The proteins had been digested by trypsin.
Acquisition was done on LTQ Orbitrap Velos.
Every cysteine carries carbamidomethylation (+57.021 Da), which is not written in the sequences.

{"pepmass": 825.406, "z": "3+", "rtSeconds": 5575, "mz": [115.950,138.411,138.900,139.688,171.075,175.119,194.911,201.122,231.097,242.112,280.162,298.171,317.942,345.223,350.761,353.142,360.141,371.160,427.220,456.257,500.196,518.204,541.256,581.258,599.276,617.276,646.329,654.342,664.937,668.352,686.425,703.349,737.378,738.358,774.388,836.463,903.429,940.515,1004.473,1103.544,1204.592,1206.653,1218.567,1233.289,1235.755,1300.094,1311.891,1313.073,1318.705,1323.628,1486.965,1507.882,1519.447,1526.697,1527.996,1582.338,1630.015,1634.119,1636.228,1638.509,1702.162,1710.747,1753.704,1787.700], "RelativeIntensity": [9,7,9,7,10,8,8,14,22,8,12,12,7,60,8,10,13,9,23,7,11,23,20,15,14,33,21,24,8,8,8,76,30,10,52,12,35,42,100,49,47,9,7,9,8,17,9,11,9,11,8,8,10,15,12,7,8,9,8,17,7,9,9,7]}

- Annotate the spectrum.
  175.119: y1
345.223: y3
646.329: y5
703.349: y6
774.388: y7
903.429: y8
1004.473: y9
1103.544: y10
1204.592: y11
518.204: b5
617.276: b6
242.112: b3-H2O
500.196: b5-H2O
201.122: internal-SL
231.097: internal-TE
360.141: internal-TEE
427.220: internal-PSLE
541.256: internal-PSLEN
654.342: internal-PSLENL

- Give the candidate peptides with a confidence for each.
  ASTEEVPSLENLTVTEAGWDGLR
Estimated probability: 99%

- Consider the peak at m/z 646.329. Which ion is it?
  The peak at m/z 646.329 is y5: the last 5 residues (WDGLR), charge 1+.